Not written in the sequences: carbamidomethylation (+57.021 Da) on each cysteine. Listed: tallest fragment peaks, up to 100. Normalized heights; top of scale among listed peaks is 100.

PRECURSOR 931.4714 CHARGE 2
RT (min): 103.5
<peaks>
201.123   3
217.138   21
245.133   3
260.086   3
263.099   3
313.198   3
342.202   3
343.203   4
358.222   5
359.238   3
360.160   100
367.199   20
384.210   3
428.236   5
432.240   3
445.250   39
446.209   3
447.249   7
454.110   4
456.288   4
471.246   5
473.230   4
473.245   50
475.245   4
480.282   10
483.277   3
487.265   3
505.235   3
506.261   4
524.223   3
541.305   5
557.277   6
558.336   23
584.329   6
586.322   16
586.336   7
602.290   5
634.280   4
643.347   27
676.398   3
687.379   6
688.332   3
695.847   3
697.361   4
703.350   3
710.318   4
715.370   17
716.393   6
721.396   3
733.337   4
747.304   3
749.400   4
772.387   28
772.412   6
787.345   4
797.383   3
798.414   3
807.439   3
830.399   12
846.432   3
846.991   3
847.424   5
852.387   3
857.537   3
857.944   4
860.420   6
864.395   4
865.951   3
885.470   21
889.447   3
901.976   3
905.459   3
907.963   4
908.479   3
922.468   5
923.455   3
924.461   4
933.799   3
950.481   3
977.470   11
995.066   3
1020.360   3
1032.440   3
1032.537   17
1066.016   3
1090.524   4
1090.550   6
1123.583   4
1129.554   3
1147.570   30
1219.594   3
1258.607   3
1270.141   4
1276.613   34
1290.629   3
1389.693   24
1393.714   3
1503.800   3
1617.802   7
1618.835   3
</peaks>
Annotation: {"y(3)": 367.20, "y(4)": 480.28, "y(5)": 643.35, "y(6)": 772.39, "y(7)": 885.47, "y(8)": 1032.54, "y(9)": 1147.57, "y(10)": 1276.61, "y(11)": 1389.69, "y(13)": 1617.80, "y(14)(2+)": 865.95, "b(2)": 245.13, "b(3)": 360.16, "b(4)": 473.25, "b(5)": 586.32, "b(6)": 715.37, "b(7)": 830.40, "b(8)": 977.47, "b(9)": 1090.55, "b(10)": 1219.59, "y(9)-18": 1129.55, "y(10)-18": 1258.61, "b(6)-18": 697.36, "a(2)": 217.14, "a(4)": 445.25, "a(5)": 558.34, "a(6)": 687.38, "parent-18(2+)": 922.47, "internal-LDI": 342.20, "internal-DILE": 471.25}
Best candidate: MLDILEDFLEYLGYK (99%)
Modified residues: none
Calculated mass: 1860.9219 Da
Precursor error: +3.4 ppm
Matched intensity: 68%
Backbone bonds with an ion: 12 of 14

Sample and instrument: The specimen is from Adineta vaga. The sample: material: whole animal soluble protein extract. Enzyme: trypsin. The mass spectrometer was timsTOF Pro.